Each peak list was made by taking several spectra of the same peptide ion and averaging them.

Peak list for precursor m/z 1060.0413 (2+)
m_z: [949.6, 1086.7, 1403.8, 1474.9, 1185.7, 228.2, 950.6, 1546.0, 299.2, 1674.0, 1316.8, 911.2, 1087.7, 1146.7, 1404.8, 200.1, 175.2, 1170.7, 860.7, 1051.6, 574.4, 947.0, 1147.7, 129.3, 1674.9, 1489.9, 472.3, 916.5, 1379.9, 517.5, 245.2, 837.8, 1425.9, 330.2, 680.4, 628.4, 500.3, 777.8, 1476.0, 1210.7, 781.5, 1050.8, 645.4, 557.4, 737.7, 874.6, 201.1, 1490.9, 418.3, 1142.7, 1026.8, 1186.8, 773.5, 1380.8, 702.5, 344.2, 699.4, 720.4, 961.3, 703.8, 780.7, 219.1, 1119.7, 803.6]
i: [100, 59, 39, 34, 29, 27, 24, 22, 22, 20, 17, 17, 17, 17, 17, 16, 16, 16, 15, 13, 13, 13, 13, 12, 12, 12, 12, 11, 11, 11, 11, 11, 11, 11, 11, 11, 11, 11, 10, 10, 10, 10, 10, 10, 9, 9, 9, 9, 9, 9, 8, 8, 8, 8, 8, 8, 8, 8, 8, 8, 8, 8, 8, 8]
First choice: NLAFGAAASMVHPATGYSVVR
Confidence: 0.98
Could also be: none close
PTMs: none; Calculated mass: 2118.0680 Da; Intensity explained: 69%
Fragment annotation:
  175.2 y1+
  200.1 a2+
  228.2 b2+
  299.2 b3+
  418.3 a4+
  557.4 b6-NH3+
  574.4 b6+
  628.4 b7-NH3+
  645.4 b7+
  680.4 y6+
  699.4 b8-NH3+
  702.5 y13++
  720.4 b15++
  773.5 y15++
  781.5 y7+
  803.6 b9+
  837.8 y17++
  911.2 y18++
  916.5 b10-H2O+
  949.6 y9+
  950.6 y9+ iso1
  1086.7 y10+
  1087.7 y10+ iso1
  1142.7 a12+
  1170.7 b12+
  1185.7 y11+
  1186.8 y11+ iso1
  1316.8 y12+
  1403.8 y13+
  1404.8 y13+ iso1
  1474.9 y14+
  1476.0 y14+ iso1
  1546.0 y15+
  1674.0 y17+
  1674.9 y17+ iso1

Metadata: Sampled organism(s): Zea mays. Spectra were acquired by HCD fragmentation. MS2 resolution: low (0.5 m/z tolerance).